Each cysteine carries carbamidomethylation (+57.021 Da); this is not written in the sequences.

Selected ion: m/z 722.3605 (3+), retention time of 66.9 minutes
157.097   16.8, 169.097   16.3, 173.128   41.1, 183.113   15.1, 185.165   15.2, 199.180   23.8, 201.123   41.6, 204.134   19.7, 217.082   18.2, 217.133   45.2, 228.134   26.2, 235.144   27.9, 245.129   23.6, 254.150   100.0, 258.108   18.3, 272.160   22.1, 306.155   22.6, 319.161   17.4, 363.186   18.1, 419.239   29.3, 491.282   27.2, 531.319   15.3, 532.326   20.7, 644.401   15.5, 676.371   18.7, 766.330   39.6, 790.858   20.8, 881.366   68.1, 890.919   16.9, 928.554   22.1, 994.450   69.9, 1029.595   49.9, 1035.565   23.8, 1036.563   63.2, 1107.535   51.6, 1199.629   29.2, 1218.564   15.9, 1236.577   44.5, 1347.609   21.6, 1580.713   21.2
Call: GTLLSLSEQELLDCDKTDK [high]
Mods: only the fixed ones
Calculated monoisotopic mass: 2164.0569 Da
Precursor error: +1.3 ppm
Share of listed intensity explained: 52%
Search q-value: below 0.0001
Observed mass: 2164.060 Da
Residues the ladder does not order: G1-L3, S5-L6, S7-Q9, D13-D15, T17-K19
Fragment annotation: 173.13: internal LS-CO, 183.11: internal LS-H2O, 201.12: internal LS, 217.08: internal SE, 254.15: b3-H2O, 258.11: internal EQ, 272.16: b3, 363.19: y3, 491.28: y4, 790.86: y13²⁺, 881.37: y7, 890.92: y15²⁺, 994.45: y8, 1107.54: y9, 1218.56: y10-H2O, 1236.58: y10, 1347.61: y11-NH3, 1580.71: y13

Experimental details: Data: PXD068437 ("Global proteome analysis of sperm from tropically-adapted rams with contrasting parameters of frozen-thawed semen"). Taxonomy: Ovis aries. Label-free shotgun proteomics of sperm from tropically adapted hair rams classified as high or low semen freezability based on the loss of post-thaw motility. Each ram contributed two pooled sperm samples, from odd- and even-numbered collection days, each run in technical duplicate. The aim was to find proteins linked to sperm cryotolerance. Protease for the digest: trypsin. Data were collected on Q Exactive Plus.